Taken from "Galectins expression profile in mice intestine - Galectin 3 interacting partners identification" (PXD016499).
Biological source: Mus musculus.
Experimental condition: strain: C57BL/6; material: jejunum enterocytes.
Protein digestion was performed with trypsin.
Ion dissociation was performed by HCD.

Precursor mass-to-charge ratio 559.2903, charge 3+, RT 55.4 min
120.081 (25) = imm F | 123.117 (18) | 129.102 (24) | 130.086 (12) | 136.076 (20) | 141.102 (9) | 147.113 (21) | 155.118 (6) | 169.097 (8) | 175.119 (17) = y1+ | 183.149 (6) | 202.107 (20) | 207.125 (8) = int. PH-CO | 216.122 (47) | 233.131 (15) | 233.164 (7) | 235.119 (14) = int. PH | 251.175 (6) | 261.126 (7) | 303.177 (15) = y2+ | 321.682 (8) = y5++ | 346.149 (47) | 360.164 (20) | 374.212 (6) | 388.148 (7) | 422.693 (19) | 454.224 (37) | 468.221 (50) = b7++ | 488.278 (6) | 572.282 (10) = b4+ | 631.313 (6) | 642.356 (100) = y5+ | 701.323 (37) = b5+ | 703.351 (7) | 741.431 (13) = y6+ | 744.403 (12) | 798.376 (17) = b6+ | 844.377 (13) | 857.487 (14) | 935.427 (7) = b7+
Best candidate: [+42.0106]-RFPEEPHVPLEQR
Confidence: medium, 75%
Lower-ranked matches: other (very low, 25%)
Neutral mass: 1674.849 Da